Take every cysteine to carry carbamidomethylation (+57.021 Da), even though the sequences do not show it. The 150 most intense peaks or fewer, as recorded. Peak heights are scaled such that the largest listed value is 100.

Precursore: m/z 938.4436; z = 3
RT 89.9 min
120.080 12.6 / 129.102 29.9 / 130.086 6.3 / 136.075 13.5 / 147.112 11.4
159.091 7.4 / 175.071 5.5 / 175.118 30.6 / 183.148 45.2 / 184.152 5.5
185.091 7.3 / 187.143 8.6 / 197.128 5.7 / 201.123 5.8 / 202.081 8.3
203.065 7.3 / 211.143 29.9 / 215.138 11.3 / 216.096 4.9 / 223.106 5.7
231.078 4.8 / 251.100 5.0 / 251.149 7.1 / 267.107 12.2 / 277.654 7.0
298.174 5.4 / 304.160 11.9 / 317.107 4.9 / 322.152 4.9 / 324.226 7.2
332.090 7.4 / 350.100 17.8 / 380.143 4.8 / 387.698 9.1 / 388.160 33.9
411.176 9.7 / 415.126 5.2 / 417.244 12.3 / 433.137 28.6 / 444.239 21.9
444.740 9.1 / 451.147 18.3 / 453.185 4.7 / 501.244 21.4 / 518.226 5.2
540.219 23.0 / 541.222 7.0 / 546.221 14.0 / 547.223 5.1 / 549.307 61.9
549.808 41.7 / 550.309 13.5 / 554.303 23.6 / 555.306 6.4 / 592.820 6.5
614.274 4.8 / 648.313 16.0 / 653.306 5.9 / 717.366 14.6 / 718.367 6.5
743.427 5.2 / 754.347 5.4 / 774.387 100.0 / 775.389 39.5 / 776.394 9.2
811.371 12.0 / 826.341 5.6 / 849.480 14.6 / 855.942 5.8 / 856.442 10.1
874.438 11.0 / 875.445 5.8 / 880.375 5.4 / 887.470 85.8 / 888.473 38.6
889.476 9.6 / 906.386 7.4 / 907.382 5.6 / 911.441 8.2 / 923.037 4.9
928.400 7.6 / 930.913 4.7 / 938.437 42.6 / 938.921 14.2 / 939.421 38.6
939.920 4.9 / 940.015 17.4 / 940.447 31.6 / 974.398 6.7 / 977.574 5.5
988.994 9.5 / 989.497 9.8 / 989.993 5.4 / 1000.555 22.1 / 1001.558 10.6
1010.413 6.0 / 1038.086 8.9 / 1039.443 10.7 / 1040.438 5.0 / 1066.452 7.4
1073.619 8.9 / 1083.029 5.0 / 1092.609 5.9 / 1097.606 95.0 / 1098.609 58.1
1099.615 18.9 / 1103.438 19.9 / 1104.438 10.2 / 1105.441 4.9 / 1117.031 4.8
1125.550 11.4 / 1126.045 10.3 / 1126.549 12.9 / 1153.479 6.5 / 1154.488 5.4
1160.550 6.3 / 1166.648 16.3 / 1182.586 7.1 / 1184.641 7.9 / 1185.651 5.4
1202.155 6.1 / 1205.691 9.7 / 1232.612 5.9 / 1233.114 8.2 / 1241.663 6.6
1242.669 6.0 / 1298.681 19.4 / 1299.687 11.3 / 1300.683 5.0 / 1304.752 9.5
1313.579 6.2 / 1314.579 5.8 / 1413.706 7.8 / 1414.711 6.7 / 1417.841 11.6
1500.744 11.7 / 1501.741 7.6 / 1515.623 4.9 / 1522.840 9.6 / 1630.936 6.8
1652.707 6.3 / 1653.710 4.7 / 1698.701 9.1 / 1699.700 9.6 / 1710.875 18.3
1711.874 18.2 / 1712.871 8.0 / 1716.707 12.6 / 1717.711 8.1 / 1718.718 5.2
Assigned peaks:
  136.075 imm(Y)
  159.091 imm(W)
  175.071 a2
  175.118 y1
  183.148 int(PL-CO)
  184.152 int(PL-CO) M+1
  185.091 int(SP)
  187.143 int(TI-CO)
  197.128 int(TI-H2O)
  201.123 int(IS)
  202.081 int(GGS)
  203.065 b2
  211.143 int(PL)
  215.138 int(TI)
  251.149 int(HI)
  267.107 int(HE)
  277.654 y4^2
  298.174 int(PLS)
  304.160 y2
  317.107 int(SDGG)
  324.226 int(PIL)
  332.090 b3-H2O
  350.100 b3
  387.698 y6^2
  411.176 int(SWH)
  417.244 y3
  433.137 b4-H2O
  444.239 y7^2
  444.740 y7^2 M+1
  451.147 b4
  453.185 int(WHE)
  540.219 int(SWHE)
  541.222 int(SWHE) M+1
  546.221 b5-H2O
  547.223 b5-H2O M+1
  549.307 y9^2
  549.808 y9^2 M+1
  550.309 y9^2 M+2
  554.303 y4
  555.306 y4 M+1
  592.820 y10^2
  717.366 y5
  718.367 y5 M+1
  774.387 y6
  775.389 y6 M+1
  776.394 y6 M+2
  855.942 y16^2
  856.442 y16^2 M+1
  887.470 y7
  888.473 y7 M+1
  889.476 y7 M+2
  938.437 precursor^3
  974.398 b8
  988.994 y18^2
  989.497 y18^2 M+1
  989.993 y18^2 M+2
  1000.555 y8
  1001.558 y8 M+1
  1039.443 b9-CH4SO
  1040.438 b9-CH4SO M+1
  1097.606 y9
  1098.609 y9 M+1
  1099.615 y9 M+2
  1103.438 b9
  1104.438 b9 M+1
  1105.441 b9 M+2
  1125.550 y20^2
  1126.045 y20^2 M+1
  1126.549 y20^2 M+2
  1184.641 y10
  1185.651 y10 M+1
  1232.612 y22^2
  1233.114 y22^2 M+1
  1241.663 y11
  1242.669 y11 M+1
  1298.681 y12
  1299.687 y12 M+1
  1300.683 y12 M+2
  1313.579 b11
  1314.579 b11 M+1
  1413.706 y13
  1414.711 y13 M+1
  1500.744 y14
  1501.741 y14 M+1
  1515.623 b13
  1652.707 b16-CH4SO
  1653.710 b16-CH4SO M+1
  1698.701 b16-H2O
  1699.700 b16-H2O M+1
  1710.875 y16
  1711.874 y16 M+1
  1712.871 y16 M+2
  1716.707 b16
  1717.711 b16 M+1
  1718.718 b16 M+2
Peptide call: DSM[+15.9949]TISWHEPLSDGGSPILGYHIER (confidence 0.99)
Mods: oxidation on M3
Formula: C123H185N33O41S
Error: -1.3 ppm
Share of listed intensity explained: 74%
Backbone bonds with an ion: 21 of 24
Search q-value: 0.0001
Protein: Titin (Ttn, A2ASS6)
Residues: 23062-23086
Species: Mus musculus
Measured neutral mass: 2812.309 Da

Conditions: The biological source of the sample is Mus musculus. The study examines how pancreatic cancer-induced cachexia changes the active kinome of skeletal muscle. Mice received orthotopic pancreatic cancer cells or a sham surgery. Quadriceps muscle was collected when tumour-bearing mice showed cachexia and was profiled by kinase inhibitor bead enrichment and LC-MS/MS. Sample conditions: strain: C57BL/6J; material: quadriceps muscle; extract: multiplexed kinase inhibitor bead enrichment. Cleavage enzyme: trypsin. Fragmentation by HCD; spectra measured on Q Exactive HF.